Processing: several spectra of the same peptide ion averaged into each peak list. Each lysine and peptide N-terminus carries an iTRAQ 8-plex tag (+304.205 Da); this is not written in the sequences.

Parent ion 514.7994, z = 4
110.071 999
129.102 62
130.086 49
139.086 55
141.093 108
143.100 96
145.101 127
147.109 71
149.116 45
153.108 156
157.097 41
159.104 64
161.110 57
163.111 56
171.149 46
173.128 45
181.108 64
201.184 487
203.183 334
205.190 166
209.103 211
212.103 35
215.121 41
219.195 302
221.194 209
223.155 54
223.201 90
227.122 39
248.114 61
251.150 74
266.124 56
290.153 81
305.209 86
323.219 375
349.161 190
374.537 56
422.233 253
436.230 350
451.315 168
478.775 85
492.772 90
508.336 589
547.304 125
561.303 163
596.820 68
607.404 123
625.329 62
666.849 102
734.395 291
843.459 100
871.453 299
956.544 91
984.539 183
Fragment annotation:
451.315: y1 +K
508.336: y2 +G
607.404: y3 +V
734.395: b5
871.453: b6 +H
436.230: b6 2+
984.539: b7 +I
492.772: b7 2+
561.303: b8 2+ +H
374.537: b8 3+
596.820: b9 2+ +A
625.329: b10 2+ +G
666.849: b11-H2O 2+
843.459: a6
956.544: a7
129.102: int. VG-CO
157.097: int. VG
181.108: int. HA-CO
209.103: int. HA
223.155: int. HI-CO
251.150: int. HI
266.124: int. HAG
110.071: imm(H)
305.209: tag ion
Assignment: LSGGDHIHAGTVVGK (99%)
PTMs: only the fixed ones; Share of listed intensity explained: 53%; Species: Arabidopsis thaliana; Residues the ladder does not order: L1-D5, T11-V12

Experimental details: Source organism: Arabidopsis thaliana. Fragmentation was done with HCD.